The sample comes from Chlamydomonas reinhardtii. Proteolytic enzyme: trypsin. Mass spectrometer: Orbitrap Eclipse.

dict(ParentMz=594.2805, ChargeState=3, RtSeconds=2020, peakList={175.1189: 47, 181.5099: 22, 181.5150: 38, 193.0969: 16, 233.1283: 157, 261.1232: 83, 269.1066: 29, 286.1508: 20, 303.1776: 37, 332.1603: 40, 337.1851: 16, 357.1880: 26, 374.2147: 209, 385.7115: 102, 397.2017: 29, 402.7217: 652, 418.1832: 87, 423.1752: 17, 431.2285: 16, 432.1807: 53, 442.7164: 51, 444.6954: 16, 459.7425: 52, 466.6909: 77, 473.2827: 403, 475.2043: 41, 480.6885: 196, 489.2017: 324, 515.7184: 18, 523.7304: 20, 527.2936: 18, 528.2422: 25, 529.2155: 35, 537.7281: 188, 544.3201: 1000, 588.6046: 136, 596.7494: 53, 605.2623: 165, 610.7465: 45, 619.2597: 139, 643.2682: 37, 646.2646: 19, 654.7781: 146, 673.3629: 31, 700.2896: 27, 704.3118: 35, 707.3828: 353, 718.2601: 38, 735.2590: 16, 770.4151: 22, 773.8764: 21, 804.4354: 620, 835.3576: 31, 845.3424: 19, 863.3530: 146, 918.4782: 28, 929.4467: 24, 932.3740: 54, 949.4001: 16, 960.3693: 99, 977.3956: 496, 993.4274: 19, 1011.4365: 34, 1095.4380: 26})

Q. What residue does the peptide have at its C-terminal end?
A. Arginine (R).

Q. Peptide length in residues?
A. Length: 15 residues.

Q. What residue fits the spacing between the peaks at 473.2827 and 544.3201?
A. The separation is 71.0374, consistent with alanine (A) at residue mass 71.0371.

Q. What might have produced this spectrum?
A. KMHMDGYNPYAVAQR [almost certain]

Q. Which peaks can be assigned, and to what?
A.
y1: 175.1189
y2: 303.1776
y3: 374.2147
y4: 473.2827
y5: 544.3201
y6: 707.3828
y7: 804.4354
y7^2: 402.7217
y8: 918.4782
y8^2: 459.7425
b3: 397.2017
b4: 528.2422
b5: 643.2682
b6: 700.2896
b7: 863.3530
b7^2: 432.1807
b8: 977.3956
b8^2: 489.2017
b9^2: 537.7281
b10^2: 619.2597
b11^2: 654.7781
b12^2: 704.3118
y2-NH3: 286.1508
y3-NH3: 357.1880
y5-NH3: 527.2936
b7-H2O: 845.3424
b7-H2O^2: 423.1752
b8-NH3: 960.3693
b8-NH3^2: 480.6885
b9-NH3^2: 529.2155
b10-NH3^2: 610.7465
b11-NH3^2: 646.2646
a7: 835.3576
a8: 949.4001
precursor-NH3^3: 588.6046
int. PY-CO: 233.1283
int. PY: 261.1232
int. MH: 269.1066
int. PYA: 332.1603
int. PYAV: 431.2285